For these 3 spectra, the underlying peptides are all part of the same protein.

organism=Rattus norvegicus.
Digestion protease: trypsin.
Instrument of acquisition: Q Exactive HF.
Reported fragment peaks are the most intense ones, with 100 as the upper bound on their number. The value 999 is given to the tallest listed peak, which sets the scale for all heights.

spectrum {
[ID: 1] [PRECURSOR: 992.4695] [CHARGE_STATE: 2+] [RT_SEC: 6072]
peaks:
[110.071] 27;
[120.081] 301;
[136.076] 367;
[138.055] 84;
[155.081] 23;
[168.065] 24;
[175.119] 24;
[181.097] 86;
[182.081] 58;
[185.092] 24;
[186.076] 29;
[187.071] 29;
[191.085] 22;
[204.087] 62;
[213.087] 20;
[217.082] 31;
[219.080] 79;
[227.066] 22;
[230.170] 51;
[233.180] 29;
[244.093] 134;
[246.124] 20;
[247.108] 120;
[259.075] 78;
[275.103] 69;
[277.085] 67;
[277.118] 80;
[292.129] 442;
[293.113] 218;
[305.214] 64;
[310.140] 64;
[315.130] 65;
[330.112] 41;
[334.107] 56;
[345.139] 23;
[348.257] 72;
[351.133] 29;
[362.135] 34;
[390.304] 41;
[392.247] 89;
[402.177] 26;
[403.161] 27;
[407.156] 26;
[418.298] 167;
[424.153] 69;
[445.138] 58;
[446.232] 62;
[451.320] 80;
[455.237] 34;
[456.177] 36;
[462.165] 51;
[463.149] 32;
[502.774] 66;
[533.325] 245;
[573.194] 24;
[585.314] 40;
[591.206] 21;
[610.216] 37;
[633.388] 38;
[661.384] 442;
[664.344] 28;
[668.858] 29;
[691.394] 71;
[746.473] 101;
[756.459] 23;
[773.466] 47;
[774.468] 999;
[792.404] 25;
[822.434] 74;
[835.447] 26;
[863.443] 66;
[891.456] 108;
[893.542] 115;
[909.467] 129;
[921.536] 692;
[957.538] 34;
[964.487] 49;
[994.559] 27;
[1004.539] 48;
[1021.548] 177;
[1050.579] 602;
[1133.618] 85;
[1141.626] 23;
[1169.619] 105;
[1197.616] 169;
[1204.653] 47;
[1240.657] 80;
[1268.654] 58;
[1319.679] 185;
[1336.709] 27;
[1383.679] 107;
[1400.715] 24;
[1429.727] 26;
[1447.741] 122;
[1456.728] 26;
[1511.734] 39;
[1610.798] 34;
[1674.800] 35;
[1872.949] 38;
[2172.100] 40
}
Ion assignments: 182.08 y1+, 310.14 y2+, 418.30 b1+, 533.33 b2+, 661.38 b3+, 774.47 b4+, 921.54 b5+, 1050.58 b6+, 1197.62 b7+, 1268.65 b8+, 1383.68 b9+, 1511.73 b10+, 1674.80 b11+, 292.13 y2-H2O+, 293.11 y2-NH3+, 456.18 y3-NH3+, 756.46 b4-H2O+, 1133.62 b7-CH4SO+, 1204.65 b8-CH4SO+, 1319.68 b9-CH4SO+, 1447.74 b10-CH4SO+, 1610.80 b11-CH4SO+, 390.30 a1+, 633.39 a3+, 746.47 a4+, 893.54 a5+, 1169.62 a7+, 1240.66 a8+, 187.07 int AD, 191.09 int M(ox)A-CO, 219.08 int M(ox)A, 244.09 int DQ, 259.08 int EM(ox)-H2O, 277.09 int EM(ox), 277.12 int FE, 315.13 int ADQ, 334.11 int M(ox)AD, 407.16 int DQY, 424.15 int FEM(ox), 462.17 int M(ox)ADQ, 463.15 int EM(ox)AD, 120.08 immonium F, 136.08 immonium Y, 305.21 intact tag
Top candidate: (tmtpro)-LDQLFEM(ox)ADQYQY (very strong, 99%)

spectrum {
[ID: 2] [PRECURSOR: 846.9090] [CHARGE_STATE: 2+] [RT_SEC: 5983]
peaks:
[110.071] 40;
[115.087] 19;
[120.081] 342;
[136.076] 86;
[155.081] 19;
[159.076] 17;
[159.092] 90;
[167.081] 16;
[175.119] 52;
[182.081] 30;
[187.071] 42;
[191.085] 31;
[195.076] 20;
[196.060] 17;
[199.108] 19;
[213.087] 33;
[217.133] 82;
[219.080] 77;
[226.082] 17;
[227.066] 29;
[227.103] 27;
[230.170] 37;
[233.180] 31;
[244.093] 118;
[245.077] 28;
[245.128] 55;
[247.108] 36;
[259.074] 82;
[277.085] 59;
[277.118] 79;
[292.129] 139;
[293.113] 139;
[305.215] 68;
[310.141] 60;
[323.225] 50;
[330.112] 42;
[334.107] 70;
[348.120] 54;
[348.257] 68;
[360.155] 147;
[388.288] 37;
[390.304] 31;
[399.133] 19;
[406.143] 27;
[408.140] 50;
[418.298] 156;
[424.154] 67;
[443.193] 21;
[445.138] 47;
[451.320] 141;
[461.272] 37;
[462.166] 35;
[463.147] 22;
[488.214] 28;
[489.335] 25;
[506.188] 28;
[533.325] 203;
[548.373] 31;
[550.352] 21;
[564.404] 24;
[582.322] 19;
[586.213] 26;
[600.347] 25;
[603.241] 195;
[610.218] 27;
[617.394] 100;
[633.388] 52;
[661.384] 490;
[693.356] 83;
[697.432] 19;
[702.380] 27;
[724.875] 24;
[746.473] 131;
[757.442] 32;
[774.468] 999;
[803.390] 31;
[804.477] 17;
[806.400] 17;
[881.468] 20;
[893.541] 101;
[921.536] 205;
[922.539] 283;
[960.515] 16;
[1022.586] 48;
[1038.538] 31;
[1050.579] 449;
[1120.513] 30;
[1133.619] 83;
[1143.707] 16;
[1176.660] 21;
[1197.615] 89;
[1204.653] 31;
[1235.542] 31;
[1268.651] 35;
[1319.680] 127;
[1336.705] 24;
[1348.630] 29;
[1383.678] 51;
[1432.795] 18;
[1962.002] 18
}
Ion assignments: 182.08 y1+, 310.14 y2+, 418.30 b1+, 533.33 b2+, 661.38 b3+, 774.47 b4+, 921.54 b5+, 1050.58 b6+, 1197.62 b7+, 1268.65 b8+, 1383.68 b9+, 292.13 y2-H2O+, 293.11 y2-NH3+, 408.14 y3-NH3+, 757.44 b4-NH3+, 1133.62 b7-CH4SO+, 1204.65 b8-CH4SO+, 1319.68 b9-CH4SO+, 390.30 a1+, 633.39 a3+, 746.47 a4+, 893.54 a5+, 1022.59 a6+, 159.08 int AD-CO, 187.07 int AD, 191.09 int M(ox)A-CO, 219.08 int M(ox)A, 244.09 int DQ, 259.07 int EM(ox)-H2O, 277.09 int EM(ox), 277.12 int FE, 330.11 int EM(ox)A-H2O, 334.11 int M(ox)AD, 348.12 int EM(ox)A, 406.14 int FEM(ox)-H2O, 424.15 int FEM(ox), 462.17 int M(ox)ADQ, 463.15 int EM(ox)AD, 120.08 immonium F, 136.08 immonium Y, 305.22 intact tag
Top candidate: (tmtpro)-LDQLFEM(ox)ADQY (very strong, 99%)

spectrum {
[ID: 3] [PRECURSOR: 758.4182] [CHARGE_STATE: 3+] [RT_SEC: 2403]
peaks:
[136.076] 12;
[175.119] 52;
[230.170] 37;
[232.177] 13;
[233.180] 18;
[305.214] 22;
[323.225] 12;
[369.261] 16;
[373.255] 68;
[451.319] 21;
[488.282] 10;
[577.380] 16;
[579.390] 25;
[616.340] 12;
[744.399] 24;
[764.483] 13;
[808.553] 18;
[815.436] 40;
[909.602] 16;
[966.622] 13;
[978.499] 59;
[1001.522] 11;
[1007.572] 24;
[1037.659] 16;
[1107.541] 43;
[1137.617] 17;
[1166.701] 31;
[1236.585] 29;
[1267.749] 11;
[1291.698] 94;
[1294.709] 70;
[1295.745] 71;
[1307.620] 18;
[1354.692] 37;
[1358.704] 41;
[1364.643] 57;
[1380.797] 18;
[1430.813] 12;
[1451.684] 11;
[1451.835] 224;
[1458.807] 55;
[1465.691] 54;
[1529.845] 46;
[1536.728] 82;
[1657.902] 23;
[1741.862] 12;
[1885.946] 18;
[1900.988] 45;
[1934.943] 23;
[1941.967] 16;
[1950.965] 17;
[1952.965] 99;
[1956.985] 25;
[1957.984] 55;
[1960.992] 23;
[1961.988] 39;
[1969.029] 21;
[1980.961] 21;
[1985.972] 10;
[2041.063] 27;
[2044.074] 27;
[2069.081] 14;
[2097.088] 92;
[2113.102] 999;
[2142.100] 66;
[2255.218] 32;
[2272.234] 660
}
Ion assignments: 175.12 y1+, 373.26 y3+, 488.28 y4+, 616.34 y5+, 744.40 y6+, 815.44 y7+, 978.50 y8+, 1107.54 y9+, 1236.59 y10+, 1307.62 y11+, 1364.64 y12+, 1465.69 y13+, 1536.73 y14+, 369.26 b1++, 808.55 b2+, 909.60 b3+, 966.62 b4+, 1037.66 b5+, 1166.70 b6+, 1295.75 b7+, 1458.81 b8+, 1529.85 b9+, 1657.90 b10+, 1900.99 b12+, 1267.75 a7+, 1430.81 a8+, 136.08 immonium Y, 305.21 intact tag
Top candidate: (tmtpro)-K(tmtpro)ATGAEEYAQQDVVR (very strong, 99%)

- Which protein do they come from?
  2',3'-cyclic-nucleotide 3'-phosphodiesterase (Cnp, P13233).

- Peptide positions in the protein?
  LDQLFEMADQY (130-140), LDQLFEMADQYQY (130-142), KATGAEEYAQQDVVR (260-274).

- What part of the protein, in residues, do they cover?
  The protein has 420 residues and they cover 28 of them (7%).